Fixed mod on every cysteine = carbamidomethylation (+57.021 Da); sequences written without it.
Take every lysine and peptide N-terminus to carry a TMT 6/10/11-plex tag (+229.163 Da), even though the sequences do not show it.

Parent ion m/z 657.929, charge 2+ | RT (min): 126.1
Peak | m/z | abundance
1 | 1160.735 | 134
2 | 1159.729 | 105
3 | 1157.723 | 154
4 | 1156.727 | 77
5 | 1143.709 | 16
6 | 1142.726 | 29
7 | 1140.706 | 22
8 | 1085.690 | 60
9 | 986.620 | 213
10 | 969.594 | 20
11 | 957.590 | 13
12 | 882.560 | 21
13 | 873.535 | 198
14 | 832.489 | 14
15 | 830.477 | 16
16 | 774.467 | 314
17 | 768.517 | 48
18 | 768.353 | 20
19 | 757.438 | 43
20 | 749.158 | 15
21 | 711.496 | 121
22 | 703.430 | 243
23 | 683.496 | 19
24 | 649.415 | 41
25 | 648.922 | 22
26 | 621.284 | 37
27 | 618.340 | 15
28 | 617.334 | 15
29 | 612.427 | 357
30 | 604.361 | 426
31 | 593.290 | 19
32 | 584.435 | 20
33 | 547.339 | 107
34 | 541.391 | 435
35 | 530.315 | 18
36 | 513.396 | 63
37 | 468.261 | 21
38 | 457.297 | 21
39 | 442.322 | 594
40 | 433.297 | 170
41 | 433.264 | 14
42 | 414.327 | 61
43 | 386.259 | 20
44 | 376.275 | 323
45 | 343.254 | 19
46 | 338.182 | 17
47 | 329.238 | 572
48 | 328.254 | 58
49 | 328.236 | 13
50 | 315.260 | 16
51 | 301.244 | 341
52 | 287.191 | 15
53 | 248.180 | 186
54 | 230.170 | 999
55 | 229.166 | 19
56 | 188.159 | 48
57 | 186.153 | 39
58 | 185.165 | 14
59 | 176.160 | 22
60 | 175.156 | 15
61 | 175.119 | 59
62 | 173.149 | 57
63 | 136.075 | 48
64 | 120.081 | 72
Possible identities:
- VLVAVGNGK [firm]
Chemical formula: C54[13C]8H109N13[15N]2O15 | Theoretical neutral mass: 1313.8437 Da | Intensity explained: 79% | Bonds covered: 8 of 8 | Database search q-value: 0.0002 | Protein: Small ribosomal subunit protein uS5m (MRPS5, P82675) | Residues: 243-251 | Taxon: Homo sapiens | Measured neutral mass: 1313.843 Da | Residues the ladder does not order: none
Annotation: intact tag 230.170, a1 301.244, b1 329.238, y1 376.275, a2 414.327, y2 433.297, b2 442.322, a3 513.396, y3-NH3 530.315, b3 541.391, y3 547.339, a4 584.435, y4 604.361, b4 612.427, precursor-H2O(2+) 648.922, precursor-NH3(2+) 649.415, a5 683.496, y5 703.430, b5 711.496, y6-NH3 757.438, b6 768.517, y6 774.467, y7 873.535, b7 882.560, y8-NH3 969.594, y8 986.620

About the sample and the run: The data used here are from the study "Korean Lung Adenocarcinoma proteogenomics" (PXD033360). Sample source (organism): Homo sapiens. Conditions of this sample: material: lung tissue; clinical group: never-smoker lung adenocarcinoma without EGFR or ALK alteration; extract: tryptic peptides, high-pH reversed-phase fraction, global proteome; fraction: 3. The digestion used trypsin. Tandem mass spectra were obtained on Q Exactive by means of HCD fragmentation.